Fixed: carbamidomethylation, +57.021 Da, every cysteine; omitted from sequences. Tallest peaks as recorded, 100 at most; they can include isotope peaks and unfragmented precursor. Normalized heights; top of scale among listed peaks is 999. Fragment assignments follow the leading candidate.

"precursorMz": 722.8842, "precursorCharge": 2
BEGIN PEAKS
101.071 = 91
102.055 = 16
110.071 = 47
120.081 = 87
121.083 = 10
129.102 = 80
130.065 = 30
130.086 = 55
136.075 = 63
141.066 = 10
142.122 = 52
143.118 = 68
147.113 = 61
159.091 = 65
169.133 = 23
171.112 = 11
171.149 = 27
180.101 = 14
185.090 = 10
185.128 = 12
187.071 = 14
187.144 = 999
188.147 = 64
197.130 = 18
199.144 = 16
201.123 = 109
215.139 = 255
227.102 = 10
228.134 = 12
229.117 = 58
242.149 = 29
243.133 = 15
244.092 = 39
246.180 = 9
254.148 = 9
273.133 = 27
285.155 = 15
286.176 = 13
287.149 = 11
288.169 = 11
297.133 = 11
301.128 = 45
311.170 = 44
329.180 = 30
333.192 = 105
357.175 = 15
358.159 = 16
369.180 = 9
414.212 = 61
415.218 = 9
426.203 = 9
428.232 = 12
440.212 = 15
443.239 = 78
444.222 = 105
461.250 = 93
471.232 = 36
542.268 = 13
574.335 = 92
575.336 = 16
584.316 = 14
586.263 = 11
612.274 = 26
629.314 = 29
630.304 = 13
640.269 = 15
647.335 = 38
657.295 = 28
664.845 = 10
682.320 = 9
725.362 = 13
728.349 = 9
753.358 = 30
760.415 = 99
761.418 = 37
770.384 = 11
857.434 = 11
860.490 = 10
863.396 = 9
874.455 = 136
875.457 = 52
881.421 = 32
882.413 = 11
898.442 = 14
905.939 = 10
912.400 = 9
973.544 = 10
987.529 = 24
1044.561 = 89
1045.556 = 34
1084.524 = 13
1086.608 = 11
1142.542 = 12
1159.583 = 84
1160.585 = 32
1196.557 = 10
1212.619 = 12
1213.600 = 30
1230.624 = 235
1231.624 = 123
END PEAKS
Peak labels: y1 +K = 147.113; y2 +W = 333.192; y3 +Q = 461.250; y4 +L = 574.335; y5 +W = 760.415; y6 +N = 874.455; y8 +GI = 1044.561; y9 +D = 1159.583; y10 +A = 1230.624; b2 +TI = 215.139; b3 +A = 286.176; y1-18 = 129.102; y1-17 = 130.086; y3-18 = 443.239; y3-17 = 444.222; y6-17 = 857.434; y10-18 = 1212.619; y10-17 = 1213.600; b2-18 = 197.130; b5-18 = 440.212; a2 = 187.144; internal GI-28 = 143.118; internal GI = 171.112; internal IA = 185.128; internal AD = 187.071; internal IN = 228.134; internal LQ = 242.149; internal ADG = 244.092; internal NW-28 = 273.133; internal GIN = 285.155; internal NW = 301.128; internal IADG = 357.175; internal INW = 414.212; internal GINW = 471.232; internal NWLQ = 542.268; imm Q = 101.071; imm W = 159.091; a2+i = 188.147; internal INW+i = 415.218; y4+i = 575.336; y5+i = 761.418; y6+i = 875.457; y8+i = 1045.556; y9+i = 1160.585; y10+i = 1231.624
Top candidate: TIADGINWLQWK (confidence 99%)
Mods: none
Chemical formula: C68H101N17O18
Calculated monoisotopic mass: 1443.7510 Da
Mass error: +1.9 ppm
Share of listed intensity explained: 75%
Cleavages seen: 9 of 11
Source protein: Fibrinogen C-terminal domain-containing protein (MEDL_59367, A0A8S3UTU1)
Protein positions: 162-173
Taxon: Mytilus edulis
Order not shown by the fragments: T1-I2, G5-I6

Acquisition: Sample source (organism): Mytilus edulis. Conditions of this sample: material: digestive gland mitochondria; extract: phosphoprotein enrichment; treatment: hypoxia-reoxygenation (10 min anoxia, 15 min reoxygenation). The digestion used trypsin. Data acquired on Q Exactive.